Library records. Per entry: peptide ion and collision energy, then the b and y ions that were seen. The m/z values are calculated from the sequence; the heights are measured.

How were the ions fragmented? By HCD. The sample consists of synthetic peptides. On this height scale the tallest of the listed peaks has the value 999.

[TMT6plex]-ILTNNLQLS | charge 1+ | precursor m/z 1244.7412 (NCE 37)
343.254/979 [b1+]
456.338/659 [b2+]
557.386/420 [b3+]
671.429/470 [b4+]
785.472/999 [b5+]
898.556/440 [b6+]
1026.615/280 [b7+]

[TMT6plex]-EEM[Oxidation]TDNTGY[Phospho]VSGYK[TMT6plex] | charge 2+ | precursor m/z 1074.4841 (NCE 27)
359.213/80 [b1+]
376.276/180 [y1+]
488.255/100 [b2+]
539.339/40 [y2+]
596.361/80 [y3+]
635.291/50 [b3+]
683.393/120 [y4+]
736.339/30 [b4+]
782.461/70 [y5+]
851.365/260 [b5+]
895.381/10 [y13++]
965.408/50 [b6+]
1025.491/999 [y6+]
1066.456/260 [b7+]
1082.512/60 [y7+]
1183.560/50 [y8+]
1297.603/180 [y9+]
1366.507/30 [b9+]
1412.630/30 [y10+]
1465.576/30 [b10+]
1513.677/20 [y11+]
1660.713/20 [y12+]
1772.692/30 [b13+]

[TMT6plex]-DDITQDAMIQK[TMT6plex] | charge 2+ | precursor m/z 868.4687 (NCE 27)
345.197/460 [b1+]
376.276/679 [y1+]
460.224/999 [b2+]
504.334/470 [y2+]
573.308/360 [b3+]
617.418/190 [y3+]
674.356/260 [b4+]
748.459/220 [y4+]
802.414/220 [b5+]
819.496/739 [y5+]
917.441/799 [b6+]
934.523/170 [y6+]
988.478/170 [b7+]
1062.582/200 [y7+]
1119.519/250 [b8+]
1232.603/150 [b9+]
1276.713/200 [y9+]
1360.662/140 [b10+]
1391.740/130 [y10+]

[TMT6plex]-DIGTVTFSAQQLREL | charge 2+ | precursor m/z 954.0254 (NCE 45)
132.102/20 [y1+]
345.197/999 [b1+]
417.246/60 [y3+]
458.281/130 [b2+]
515.303/180 [b3+]
530.330/30 [y4+]
616.350/230 [b4+]
658.388/20 [y5+]
715.419/130 [b5+]
786.447/10 [y6+]
816.466/100 [b6+]
857.484/20 [y7+]
944.516/10 [y8+]
963.535/20 [b7+]
1050.567/20 [b8+]
1091.584/20 [y9+]
1192.632/10 [y10+]
1291.700/10 [y11+]
1449.770/20 [y13+]
1562.854/10 [y14+]

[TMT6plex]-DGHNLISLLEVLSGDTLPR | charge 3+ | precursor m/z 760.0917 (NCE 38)
175.119/40 [y1+]
270.142/150 [b3++]
272.172/120 [y2+]
327.164/999 [b4++]
345.197/10 [b1+]
383.706/689 [b5++]
385.256/30 [y3+]
402.219/20 [b2+]
440.248/210 [b6++]
483.764/270 [b7++]
486.303/290 [y4+]
539.278/160 [b3+]
540.306/80 [b8++]
596.848/40 [b9++]
601.330/20 [y5+]
653.320/130 [b4+]
658.352/130 [y6+]
661.369/70 [b10++]
745.384/260 [y7+]
766.405/120 [b5+]
858.468/220 [y8+]
879.489/80 [b6+]
957.536/160 [y9+]
966.521/40 [b7+]
967.539/10 [y18++]
1079.605/20 [b8+]
1086.579/180 [y10+]
1192.689/10 [b9+]
1199.663/100 [y11+]
1312.747/30 [y12+]
1321.731/10 [b10+]
1399.779/90 [y13+]
1512.863/10 [y14+]

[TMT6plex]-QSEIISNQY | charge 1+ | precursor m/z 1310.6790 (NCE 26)
358.229/130 [b1+]
445.261/70 [b2+]
511.215/10 [y4+]
574.303/360 [b3+]
624.299/10 [y5+]
687.387/729 [b4+]
737.383/10 [y6+]
800.472/999 [b5+]
887.504/320 [b6+]
953.457/10 [y8+]
1001.547/320 [b7+]
1129.605/519 [b8+]

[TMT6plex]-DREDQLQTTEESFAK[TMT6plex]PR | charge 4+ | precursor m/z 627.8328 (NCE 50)
175.119/250 [y1+]
251.153/160 [b2++]
272.172/240 [y2+]
315.218/10 [y3++]
315.674/90 [b3++]
345.197/200 [b1+]
350.737/20 [y4++]
373.188/999 [b4++]
424.271/20 [y5++]
437.217/280 [b5++]
467.787/50 [y6++]
493.759/110 [b6++]
501.298/30 [b2+]
532.309/30 [y7++]
557.788/180 [b7++]
596.830/30 [y8++]
608.312/40 [b8++]
629.430/20 [y3+]
630.341/40 [b3+]
658.836/30 [b9++]
697.878/10 [y10++]
700.467/50 [y4+]
723.357/30 [b10++]
745.368/290 [b4+]
787.878/10 [b11++]
831.394/20 [b12++]
847.535/40 [y5+]
873.426/100 [b5+]
934.567/60 [y6+]
986.510/50 [b6+]
1063.610/40 [y7+]
1114.569/30 [b7+]
1192.652/30 [y8+]
1293.700/20 [y9+]
1394.748/10 [y10+]

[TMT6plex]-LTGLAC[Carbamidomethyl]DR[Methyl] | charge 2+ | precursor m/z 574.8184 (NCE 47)
189.135/999 [y1+]
304.162/70 [y2+]
343.254/230 [b1+]
444.302/110 [b2+]
464.192/20 [y3+]
501.323/330 [b3+]
535.229/30 [y4+]
614.407/170 [b4+]
648.313/10 [y5+]
685.445/60 [b5+]
705.335/30 [y6+]
806.383/40 [y7+]